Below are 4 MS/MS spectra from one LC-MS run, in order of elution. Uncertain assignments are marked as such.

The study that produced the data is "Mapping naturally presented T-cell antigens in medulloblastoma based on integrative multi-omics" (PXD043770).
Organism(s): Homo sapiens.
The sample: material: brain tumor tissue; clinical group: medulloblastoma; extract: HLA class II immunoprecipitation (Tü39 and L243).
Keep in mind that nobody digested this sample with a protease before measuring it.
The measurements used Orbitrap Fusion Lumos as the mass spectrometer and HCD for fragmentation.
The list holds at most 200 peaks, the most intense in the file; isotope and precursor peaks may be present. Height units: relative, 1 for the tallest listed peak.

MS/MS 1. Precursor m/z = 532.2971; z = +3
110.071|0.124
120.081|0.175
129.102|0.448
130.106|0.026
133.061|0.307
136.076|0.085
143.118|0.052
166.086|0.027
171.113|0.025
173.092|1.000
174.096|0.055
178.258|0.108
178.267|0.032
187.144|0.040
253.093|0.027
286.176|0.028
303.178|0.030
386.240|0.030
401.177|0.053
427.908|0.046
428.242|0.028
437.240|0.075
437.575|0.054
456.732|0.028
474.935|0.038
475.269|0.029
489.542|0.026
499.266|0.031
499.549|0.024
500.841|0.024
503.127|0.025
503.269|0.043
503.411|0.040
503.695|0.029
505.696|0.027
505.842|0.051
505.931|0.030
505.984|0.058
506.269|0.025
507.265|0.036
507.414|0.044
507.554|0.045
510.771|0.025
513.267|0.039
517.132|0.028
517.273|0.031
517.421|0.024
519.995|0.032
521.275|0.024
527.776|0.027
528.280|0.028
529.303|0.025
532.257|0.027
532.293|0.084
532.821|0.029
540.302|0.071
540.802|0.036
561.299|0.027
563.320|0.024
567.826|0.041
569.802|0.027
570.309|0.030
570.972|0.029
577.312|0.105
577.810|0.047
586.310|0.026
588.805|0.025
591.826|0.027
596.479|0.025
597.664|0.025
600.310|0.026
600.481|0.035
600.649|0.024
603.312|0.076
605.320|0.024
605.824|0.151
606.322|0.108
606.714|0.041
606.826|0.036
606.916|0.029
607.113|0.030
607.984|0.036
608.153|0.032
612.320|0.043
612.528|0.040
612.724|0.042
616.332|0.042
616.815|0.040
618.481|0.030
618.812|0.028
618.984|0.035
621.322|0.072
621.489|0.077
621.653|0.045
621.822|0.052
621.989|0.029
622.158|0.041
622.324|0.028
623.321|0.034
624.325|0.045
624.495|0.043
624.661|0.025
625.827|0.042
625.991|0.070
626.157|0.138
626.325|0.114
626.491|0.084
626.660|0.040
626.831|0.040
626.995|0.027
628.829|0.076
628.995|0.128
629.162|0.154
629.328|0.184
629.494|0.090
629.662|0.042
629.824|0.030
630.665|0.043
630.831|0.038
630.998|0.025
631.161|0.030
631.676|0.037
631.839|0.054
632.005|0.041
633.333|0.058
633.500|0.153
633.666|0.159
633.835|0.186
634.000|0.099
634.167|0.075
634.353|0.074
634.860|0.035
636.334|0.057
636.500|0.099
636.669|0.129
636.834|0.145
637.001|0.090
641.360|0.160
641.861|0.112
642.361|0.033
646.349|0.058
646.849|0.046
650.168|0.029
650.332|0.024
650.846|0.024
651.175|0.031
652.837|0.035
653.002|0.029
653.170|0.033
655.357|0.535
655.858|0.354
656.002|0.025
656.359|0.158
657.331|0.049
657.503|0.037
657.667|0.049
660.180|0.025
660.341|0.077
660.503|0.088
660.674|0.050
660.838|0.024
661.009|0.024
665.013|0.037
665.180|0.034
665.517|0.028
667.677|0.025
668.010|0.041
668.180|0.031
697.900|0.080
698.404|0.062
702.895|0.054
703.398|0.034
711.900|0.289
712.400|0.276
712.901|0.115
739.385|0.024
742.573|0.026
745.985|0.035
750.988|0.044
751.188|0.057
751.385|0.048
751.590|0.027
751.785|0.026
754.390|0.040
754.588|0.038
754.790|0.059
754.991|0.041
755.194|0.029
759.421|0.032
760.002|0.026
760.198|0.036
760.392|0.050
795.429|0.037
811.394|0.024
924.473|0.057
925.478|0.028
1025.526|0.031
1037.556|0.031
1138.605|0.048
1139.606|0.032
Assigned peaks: -
Proposed peptide: unassigned

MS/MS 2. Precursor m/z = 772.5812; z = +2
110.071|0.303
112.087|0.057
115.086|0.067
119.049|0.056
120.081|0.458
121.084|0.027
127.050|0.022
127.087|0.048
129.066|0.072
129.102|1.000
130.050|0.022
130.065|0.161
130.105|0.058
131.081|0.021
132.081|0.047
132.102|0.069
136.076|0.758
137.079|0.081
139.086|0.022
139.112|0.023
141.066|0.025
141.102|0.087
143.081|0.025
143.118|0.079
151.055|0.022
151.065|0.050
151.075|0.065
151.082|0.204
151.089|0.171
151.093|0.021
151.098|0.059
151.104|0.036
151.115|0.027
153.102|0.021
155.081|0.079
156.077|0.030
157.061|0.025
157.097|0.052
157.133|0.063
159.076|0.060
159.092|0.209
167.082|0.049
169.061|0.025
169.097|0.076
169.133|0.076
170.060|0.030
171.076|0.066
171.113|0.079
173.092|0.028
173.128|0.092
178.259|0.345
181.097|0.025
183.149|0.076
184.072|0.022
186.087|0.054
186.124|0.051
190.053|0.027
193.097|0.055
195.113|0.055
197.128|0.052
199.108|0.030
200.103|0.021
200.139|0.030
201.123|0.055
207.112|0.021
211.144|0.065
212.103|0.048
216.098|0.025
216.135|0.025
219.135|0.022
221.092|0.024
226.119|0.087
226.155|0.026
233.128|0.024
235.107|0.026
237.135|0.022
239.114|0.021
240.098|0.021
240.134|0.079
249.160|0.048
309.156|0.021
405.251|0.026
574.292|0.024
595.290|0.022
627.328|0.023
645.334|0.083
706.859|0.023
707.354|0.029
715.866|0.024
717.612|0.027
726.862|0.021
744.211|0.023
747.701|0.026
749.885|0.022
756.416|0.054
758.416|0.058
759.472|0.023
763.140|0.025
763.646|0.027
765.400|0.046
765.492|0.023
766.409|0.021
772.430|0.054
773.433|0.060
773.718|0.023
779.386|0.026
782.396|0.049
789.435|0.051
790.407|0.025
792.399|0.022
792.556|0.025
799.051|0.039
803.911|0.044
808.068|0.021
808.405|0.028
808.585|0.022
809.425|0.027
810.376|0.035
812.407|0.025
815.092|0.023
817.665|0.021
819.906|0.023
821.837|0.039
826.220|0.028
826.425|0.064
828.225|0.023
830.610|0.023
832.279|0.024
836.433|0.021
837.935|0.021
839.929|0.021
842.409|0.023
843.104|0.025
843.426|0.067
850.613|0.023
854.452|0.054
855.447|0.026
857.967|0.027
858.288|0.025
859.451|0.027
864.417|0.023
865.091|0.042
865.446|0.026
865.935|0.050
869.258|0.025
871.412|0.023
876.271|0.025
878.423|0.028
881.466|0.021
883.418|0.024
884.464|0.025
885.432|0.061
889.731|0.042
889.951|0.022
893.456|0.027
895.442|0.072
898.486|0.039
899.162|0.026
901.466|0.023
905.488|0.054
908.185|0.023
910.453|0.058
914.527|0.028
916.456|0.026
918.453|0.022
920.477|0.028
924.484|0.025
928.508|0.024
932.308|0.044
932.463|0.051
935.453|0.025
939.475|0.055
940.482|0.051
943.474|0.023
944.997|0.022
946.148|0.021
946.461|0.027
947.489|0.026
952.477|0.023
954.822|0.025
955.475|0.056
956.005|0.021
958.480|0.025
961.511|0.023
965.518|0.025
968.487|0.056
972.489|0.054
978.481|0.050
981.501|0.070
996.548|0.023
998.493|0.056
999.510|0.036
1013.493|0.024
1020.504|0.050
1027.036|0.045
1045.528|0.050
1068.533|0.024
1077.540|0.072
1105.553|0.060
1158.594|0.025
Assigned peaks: -
Proposed peptide: no peptide assigned

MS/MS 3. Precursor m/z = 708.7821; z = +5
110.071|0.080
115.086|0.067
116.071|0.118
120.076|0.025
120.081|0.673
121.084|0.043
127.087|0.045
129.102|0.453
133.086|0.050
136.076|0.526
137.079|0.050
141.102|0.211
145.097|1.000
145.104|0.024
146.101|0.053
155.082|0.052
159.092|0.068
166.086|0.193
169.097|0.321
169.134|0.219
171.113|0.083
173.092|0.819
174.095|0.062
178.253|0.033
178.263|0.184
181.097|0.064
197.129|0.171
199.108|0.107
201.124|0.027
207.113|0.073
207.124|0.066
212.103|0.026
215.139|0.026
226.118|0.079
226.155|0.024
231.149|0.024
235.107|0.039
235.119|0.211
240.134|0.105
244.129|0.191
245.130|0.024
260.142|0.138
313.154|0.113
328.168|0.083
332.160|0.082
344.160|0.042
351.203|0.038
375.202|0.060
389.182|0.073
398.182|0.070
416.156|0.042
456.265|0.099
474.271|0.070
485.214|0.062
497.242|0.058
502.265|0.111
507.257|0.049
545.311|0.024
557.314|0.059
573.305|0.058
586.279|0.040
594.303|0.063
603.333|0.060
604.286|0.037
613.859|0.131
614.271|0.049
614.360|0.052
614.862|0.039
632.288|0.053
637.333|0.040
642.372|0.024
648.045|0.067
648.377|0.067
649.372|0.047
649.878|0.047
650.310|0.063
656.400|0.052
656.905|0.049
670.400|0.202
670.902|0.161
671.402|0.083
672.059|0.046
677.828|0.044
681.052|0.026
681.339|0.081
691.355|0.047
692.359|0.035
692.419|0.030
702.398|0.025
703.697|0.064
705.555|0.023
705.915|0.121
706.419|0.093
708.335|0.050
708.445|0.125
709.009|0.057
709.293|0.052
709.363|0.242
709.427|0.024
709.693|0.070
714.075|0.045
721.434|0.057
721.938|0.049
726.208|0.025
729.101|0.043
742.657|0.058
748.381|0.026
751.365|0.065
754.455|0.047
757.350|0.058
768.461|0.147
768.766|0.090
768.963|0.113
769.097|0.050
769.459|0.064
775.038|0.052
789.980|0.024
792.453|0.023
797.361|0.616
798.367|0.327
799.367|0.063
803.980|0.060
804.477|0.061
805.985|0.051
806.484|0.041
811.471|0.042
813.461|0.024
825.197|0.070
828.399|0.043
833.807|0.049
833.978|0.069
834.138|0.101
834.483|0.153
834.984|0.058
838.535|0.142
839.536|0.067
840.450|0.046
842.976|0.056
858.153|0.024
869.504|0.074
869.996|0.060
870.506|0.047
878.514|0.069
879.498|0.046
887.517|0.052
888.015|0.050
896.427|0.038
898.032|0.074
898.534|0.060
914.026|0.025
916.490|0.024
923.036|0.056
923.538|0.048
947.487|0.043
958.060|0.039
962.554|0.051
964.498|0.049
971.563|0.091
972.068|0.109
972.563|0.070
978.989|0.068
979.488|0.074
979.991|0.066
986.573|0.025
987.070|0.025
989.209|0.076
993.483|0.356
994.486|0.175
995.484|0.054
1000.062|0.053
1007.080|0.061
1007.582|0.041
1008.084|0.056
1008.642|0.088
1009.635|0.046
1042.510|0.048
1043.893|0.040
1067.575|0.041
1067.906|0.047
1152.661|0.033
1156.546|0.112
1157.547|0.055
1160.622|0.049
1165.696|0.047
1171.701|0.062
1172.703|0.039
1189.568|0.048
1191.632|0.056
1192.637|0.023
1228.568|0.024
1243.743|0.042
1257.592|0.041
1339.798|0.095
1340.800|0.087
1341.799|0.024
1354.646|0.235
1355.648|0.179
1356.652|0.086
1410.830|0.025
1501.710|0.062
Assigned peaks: -
Proposed peptide: no reliable match

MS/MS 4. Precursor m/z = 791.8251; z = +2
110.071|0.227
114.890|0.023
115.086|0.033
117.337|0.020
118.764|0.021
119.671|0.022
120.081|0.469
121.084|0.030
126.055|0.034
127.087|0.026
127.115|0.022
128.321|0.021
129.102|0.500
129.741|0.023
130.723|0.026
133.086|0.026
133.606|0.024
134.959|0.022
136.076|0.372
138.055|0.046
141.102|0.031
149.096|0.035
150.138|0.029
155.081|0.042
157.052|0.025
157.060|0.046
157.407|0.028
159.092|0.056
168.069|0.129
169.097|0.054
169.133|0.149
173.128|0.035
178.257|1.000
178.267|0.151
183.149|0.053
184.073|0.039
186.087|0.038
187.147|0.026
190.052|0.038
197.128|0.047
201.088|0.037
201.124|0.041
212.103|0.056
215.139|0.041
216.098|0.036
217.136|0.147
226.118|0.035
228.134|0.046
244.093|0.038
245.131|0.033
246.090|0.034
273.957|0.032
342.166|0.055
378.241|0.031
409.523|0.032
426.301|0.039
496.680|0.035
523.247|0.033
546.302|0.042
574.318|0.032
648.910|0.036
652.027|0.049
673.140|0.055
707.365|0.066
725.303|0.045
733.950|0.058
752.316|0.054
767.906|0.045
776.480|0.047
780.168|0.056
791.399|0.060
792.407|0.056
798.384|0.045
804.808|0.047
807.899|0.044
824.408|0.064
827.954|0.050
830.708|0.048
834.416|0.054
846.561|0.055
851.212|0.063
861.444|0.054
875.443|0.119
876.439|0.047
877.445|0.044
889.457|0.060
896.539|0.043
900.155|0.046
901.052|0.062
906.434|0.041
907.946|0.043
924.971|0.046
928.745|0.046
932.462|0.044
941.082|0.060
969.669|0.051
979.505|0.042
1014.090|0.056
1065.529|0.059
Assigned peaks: -
Proposed peptide: unassigned